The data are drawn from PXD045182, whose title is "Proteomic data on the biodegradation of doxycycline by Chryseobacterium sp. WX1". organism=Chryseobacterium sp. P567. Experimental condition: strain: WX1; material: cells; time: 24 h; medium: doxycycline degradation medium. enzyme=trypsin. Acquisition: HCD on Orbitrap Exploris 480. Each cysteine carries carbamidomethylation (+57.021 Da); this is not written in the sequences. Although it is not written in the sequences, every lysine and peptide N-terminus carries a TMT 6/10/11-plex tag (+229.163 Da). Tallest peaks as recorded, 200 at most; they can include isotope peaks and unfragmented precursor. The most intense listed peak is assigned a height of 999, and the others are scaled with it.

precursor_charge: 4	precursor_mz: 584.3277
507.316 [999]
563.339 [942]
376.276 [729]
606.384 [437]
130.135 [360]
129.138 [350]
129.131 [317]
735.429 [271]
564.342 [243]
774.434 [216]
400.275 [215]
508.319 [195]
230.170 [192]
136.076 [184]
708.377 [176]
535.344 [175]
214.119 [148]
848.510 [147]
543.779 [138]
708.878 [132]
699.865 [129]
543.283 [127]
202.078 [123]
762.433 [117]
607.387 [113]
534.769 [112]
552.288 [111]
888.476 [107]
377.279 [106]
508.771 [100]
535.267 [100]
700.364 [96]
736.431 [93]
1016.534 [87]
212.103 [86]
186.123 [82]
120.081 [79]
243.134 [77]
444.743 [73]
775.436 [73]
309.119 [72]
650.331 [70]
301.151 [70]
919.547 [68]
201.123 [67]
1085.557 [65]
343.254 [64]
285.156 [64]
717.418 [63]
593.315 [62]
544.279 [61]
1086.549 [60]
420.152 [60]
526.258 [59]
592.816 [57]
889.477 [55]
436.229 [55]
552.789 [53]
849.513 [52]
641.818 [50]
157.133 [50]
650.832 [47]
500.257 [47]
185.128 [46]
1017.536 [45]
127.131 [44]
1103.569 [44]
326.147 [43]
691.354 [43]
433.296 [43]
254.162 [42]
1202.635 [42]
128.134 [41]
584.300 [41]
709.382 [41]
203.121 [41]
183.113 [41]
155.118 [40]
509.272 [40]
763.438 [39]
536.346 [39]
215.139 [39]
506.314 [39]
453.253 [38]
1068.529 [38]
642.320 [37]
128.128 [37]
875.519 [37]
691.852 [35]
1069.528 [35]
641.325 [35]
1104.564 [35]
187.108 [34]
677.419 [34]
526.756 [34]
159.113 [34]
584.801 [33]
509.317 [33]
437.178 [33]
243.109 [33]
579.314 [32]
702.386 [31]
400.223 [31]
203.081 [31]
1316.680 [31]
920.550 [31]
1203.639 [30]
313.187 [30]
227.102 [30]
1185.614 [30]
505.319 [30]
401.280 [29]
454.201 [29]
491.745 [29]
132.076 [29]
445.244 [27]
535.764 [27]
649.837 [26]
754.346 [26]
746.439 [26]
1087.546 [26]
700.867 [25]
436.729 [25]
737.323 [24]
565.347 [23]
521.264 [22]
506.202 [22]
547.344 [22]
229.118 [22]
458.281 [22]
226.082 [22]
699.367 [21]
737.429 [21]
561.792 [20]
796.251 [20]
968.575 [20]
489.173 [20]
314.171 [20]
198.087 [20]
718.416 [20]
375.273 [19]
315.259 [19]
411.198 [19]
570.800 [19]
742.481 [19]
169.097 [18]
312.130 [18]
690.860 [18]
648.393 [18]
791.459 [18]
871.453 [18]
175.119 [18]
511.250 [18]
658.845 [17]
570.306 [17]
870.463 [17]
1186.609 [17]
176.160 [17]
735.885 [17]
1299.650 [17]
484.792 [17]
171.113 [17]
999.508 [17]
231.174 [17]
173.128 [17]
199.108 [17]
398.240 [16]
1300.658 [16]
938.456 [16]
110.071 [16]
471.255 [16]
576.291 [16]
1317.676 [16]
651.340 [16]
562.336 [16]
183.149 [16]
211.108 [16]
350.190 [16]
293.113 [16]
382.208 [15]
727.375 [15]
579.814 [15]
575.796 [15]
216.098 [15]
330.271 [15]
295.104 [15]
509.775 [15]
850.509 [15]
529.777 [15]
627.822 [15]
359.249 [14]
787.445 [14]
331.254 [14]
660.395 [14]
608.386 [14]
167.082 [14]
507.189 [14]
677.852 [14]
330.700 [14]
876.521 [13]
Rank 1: LGYPNNQSVNVALEVMK (prob. 99%)
Calculated monoisotopic mass: 2333.2819 Da | Precursor mass error: -0.1 ppm | Explained intensity: 66% | Backbone bonds with an ion: 16 of 16 | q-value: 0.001
Peak identities:
m/z 376.276: y1
m/z 507.316: y2
m/z 254.162: y2²⁺
m/z 606.384: y3
m/z 735.429: y4
m/z 848.510: y5
m/z 919.547: y6
m/z 343.254: b1
m/z 400.275: b2
m/z 563.339: b3
m/z 660.395: b4
m/z 774.434: b5
m/z 888.476: b6
m/z 1016.534: b7
m/z 1103.569: b8
m/z 1202.635: b9
m/z 1316.680: b10
m/z 359.249: y1-NH3
m/z 717.418: y4-H2O
m/z 870.463: b6-H2O
m/z 871.453: b6-NH3
m/z 999.508: b7-NH3
m/z 1085.557: b8-H2O
m/z 1185.614: b9-NH3
m/z 1299.650: b10-NH3
m/z 315.259: a1
m/z 535.344: a3
m/z 746.439: a5
m/z 157.133: internal AL-CO
m/z 159.113: internal SV-CO
m/z 169.097: internal SV-H2O
m/z 171.113: internal VA
m/z 185.128: internal AL
m/z 186.123: internal VN-CO
m/z 187.108: internal SV
m/z 198.087: internal QS-H2O
m/z 201.123: internal EV-CO
m/z 211.108: internal EV-H2O
m/z 212.103: internal PN
m/z 214.119: internal VN
m/z 215.139: internal LE-CO
m/z 216.098: internal QS
m/z 229.118: internal EV
m/z 243.109: internal NQ
m/z 243.134: internal LE
m/z 285.156: internal NVA
m/z 301.151: internal SVN
m/z 313.187: internal VNV
m/z 314.171: internal ALE
m/z 326.147: internal PNN
m/z 398.240: internal NVAL
m/z 454.201: internal PNNQ
m/z 136.076: immonium Y
m/z 230.170: whole tag
m/z 127.131: reporter ion
m/z 128.128: reporter ion
m/z 128.134: reporter ion
m/z 129.131: reporter ion
m/z 129.138: reporter ion
m/z 130.135: reporter ion
m/z 231.174: whole tag M+1
m/z 377.279: y1 M+1
m/z 401.280: b2 M+1
m/z 508.319: y2 M+1
m/z 509.317: y2 M+2
m/z 536.346: a3 M+1
m/z 564.342: b3 M+1
m/z 565.347: b3 M+2
m/z 607.387: y3 M+1
m/z 608.386: y3 M+2
m/z 718.416: y4-H2O M+1
m/z 736.431: y4 M+1
m/z 737.429: y4 M+2
m/z 775.436: b5 M+1
m/z 849.513: y5 M+1
m/z 850.509: y5 M+2
m/z 889.477: b6 M+1
m/z 920.550: y6 M+1
m/z 1017.536: b7 M+1
m/z 1104.564: b8 M+1
m/z 1186.609: b9-NH3 M+1
m/z 1203.639: b9 M+1
m/z 1300.658: b10-NH3 M+1
m/z 1317.676: b10 M+1